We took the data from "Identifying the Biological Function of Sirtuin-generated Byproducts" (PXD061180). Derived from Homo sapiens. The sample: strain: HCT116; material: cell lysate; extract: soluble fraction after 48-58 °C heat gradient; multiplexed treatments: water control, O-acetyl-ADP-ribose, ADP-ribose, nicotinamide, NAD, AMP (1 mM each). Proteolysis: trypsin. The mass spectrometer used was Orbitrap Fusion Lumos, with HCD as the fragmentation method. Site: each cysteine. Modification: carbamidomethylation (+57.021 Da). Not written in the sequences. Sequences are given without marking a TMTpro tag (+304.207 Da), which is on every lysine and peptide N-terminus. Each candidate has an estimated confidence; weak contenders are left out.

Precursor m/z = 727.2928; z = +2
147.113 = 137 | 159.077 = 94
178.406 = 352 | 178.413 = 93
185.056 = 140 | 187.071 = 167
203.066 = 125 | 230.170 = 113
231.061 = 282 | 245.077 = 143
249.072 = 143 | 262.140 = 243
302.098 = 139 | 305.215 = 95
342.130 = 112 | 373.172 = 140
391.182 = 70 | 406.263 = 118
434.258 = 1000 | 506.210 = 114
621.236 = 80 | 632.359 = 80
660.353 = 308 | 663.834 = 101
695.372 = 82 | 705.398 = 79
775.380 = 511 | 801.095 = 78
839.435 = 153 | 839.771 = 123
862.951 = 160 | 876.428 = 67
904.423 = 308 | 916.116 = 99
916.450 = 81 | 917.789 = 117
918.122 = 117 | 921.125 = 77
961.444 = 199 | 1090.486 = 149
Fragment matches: {"249.072": "y2 +DD", "434.258": "b1 +E", "660.353": "b3 +PE", "775.380": "b4 +D", "904.423": "b5 +E", "961.444": "b6 +G", "1090.486": "b7 +E", "231.061": "y2-H2O", "406.263": "a1", "632.359": "a3", "876.428": "a5", "159.077": "int. EG-CO", "187.071": "int. EG", "245.077": "int. ED", "302.098": "int. DEG", "342.130": "int. PED", "305.215": "intact tag"}
Sequence: EPEDEGEDDD, probability 99%
Chemical formula: C51[13C]7H85N11[15N]2O30 | Calculated monoisotopic mass: 1452.5701 Da | Mass error: +0.7 ppm | Cleavages seen: 7 of 9 | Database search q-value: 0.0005 | Stretches of unproven order: P2-E3